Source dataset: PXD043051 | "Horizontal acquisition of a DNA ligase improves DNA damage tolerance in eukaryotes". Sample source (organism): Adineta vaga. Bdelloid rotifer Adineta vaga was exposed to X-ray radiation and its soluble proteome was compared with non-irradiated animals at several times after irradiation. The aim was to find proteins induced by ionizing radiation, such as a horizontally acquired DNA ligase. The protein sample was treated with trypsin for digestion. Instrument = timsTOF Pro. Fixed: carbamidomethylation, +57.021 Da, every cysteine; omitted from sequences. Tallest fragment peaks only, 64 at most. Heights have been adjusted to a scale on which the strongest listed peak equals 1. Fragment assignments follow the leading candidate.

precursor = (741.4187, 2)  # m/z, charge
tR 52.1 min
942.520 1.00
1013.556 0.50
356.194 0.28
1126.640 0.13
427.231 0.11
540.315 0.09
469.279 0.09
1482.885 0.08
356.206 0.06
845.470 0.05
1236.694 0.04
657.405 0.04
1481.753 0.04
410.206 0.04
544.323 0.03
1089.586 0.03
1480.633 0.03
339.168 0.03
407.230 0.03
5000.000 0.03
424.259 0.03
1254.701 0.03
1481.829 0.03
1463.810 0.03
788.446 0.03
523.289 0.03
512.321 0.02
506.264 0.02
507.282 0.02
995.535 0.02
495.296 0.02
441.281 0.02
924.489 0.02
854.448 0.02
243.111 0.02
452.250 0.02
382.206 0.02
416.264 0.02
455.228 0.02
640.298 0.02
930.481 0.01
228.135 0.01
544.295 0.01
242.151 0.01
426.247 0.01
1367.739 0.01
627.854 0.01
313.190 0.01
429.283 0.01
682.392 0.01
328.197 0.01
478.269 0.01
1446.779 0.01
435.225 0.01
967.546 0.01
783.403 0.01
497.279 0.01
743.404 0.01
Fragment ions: 416.264 y3; 544.323 y4; 657.405 y5; 788.446 y6; 845.470 y7; 942.520 y8; 1013.556 y9; 507.282 y9++; 1126.640 y10; 1254.701 y11; 627.854 y11++; 228.135 b2; 356.194 b3; 469.279 b4; 540.315 b5; 339.168 b3-NH3; 452.250 b4-NH3; 523.289 b5-NH3; 328.197 a3; 441.281 a4; 512.321 a5; 1481.829 prec; 242.151 QI internal; 243.111 NQ internal; 313.190 QIA internal; 427.231 NQIA internal
Best candidate: INQIAPGMIQQIR [99%]
Formula: C64H112N20O18S; Precursor error: +3.0 ppm; Cleavages seen: 9 of 12